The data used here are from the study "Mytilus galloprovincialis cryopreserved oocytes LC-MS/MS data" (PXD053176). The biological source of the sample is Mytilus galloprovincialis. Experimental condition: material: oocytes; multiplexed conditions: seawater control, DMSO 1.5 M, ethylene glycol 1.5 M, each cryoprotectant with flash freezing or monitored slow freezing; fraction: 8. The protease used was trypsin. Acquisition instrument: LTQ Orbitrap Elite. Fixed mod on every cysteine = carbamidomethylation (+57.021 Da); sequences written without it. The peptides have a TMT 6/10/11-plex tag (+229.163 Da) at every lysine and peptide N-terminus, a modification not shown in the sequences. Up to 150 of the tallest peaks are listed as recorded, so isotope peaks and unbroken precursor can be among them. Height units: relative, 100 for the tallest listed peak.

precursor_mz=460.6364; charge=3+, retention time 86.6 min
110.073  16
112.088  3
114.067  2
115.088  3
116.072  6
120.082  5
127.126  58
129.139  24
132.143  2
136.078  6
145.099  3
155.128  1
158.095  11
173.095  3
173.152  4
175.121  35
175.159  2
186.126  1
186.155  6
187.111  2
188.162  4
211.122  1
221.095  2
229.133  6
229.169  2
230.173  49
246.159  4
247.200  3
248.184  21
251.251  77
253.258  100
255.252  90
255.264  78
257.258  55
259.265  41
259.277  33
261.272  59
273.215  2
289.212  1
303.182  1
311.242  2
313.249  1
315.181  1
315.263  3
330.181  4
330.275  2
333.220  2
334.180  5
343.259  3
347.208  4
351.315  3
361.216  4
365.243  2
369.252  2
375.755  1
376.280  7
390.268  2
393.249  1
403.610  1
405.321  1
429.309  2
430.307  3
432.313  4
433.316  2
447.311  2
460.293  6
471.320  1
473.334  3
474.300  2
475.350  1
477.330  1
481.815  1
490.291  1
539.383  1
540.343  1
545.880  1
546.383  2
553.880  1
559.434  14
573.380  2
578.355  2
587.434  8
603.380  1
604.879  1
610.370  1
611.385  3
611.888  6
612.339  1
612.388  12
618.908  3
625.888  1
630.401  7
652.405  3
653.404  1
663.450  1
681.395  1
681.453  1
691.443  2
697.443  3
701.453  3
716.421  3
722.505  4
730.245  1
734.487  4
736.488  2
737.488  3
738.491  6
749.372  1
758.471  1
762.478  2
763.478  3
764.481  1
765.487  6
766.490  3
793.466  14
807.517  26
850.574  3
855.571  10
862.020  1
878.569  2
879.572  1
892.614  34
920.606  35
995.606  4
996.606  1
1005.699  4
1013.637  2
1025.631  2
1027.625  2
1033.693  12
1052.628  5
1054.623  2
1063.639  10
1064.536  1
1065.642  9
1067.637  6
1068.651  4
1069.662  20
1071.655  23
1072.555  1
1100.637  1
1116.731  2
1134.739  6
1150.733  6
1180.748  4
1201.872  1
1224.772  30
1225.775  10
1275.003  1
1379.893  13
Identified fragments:
175.12	y1 +R
246.16	y2 +A
347.21	y3 +T
573.38	y5 +LI
630.40	y6 +G
793.47	y7 +Y
587.43	b1 +K
375.76	b2(2+) +Y
807.52	b3 +G
920.61	b4 +L
1033.69	b5 +I
1134.74	b6 +T
158.10	y1-NH3
229.13	y2-NH3
330.18	y3-NH3
612.39	y6-H2O
1116.73	b6-H2O
559.43	a1
722.51	a2
892.61	a4
1005.70	a5
1379.89	precursor
112.09	imm(R-NH3)
136.08	imm(Y)
230.17	intact tag
127.13	tag reporter
129.14	tag reporter
Leading candidate: KYGLITAR, 0.90
Modified residues: only the fixed ones
Theoretical neutral mass: 1378.8702 Da
Intensity explained: 30%
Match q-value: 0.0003
Measured neutral mass: 1378.887 Da
Order not fixed by the main ion series: none